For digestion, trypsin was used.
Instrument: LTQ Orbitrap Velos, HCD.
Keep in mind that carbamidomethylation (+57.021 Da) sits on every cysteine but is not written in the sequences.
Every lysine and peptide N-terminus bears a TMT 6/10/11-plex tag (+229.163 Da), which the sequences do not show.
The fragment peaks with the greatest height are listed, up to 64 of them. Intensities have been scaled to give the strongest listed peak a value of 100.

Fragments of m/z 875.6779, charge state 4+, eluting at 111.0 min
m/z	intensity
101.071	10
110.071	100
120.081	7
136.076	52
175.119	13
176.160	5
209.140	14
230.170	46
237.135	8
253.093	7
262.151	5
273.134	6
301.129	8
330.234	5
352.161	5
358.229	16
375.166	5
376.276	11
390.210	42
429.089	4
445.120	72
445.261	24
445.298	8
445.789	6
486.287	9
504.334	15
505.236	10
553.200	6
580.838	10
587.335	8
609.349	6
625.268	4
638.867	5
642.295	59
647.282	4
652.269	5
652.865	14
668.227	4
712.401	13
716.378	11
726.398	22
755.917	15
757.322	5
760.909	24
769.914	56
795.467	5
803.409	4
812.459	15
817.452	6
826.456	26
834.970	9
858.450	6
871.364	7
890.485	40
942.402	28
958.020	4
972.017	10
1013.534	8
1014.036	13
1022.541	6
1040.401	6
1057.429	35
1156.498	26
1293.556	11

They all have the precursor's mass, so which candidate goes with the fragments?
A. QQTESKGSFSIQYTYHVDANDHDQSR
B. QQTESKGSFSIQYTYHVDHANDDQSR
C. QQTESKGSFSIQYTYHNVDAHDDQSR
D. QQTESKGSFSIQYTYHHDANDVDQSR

A: QQTESKGSFSIQYTYHVDANDHDQSR. The b and y ion matches total 26 for A, 23 for B, 22 for C and 21 for D.

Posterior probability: 0.99
Assigned peaks: 175.12 = y1, 262.15 = y2, 390.21 = y3, 505.24 = y4, 642.30 = y5, 757.32 = y6, 871.36 = y7, 942.40 = y8, 1057.43 = y9, 1156.50 = y10, 1293.56 = y11, 647.28 = y11²⁺, 358.23 = b1, 486.29 = b2, 587.34 = b3, 716.38 = b4, 803.41 = b5, 580.84 = b6²⁺, 609.35 = b7²⁺, 652.87 = b8²⁺, 726.40 = b9²⁺, 769.91 = b10²⁺, 826.46 = b11²⁺, 890.49 = b12²⁺, 972.02 = b13²⁺, 1022.54 = b14²⁺, 625.27 = y5-NH3, 1040.40 = y9-NH3, 760.91 = b10-H2O²⁺, 817.45 = b11-H2O²⁺, 1013.53 = b14-H2O²⁺, 1014.04 = b14-NH3²⁺, 330.23 = a1, 209.14 = internal-HV-CO, 237.14 = internal-HV, 253.09 = internal-DH, 273.13 = internal-YH-CO, 301.13 = internal-YH, 352.16 = internal-HVD, 445.30 = internal-SK, 101.07 = Q immonium, 110.07 = H immonium, 120.08 = F immonium, 136.08 = Y immonium, 230.17 = cleaved tag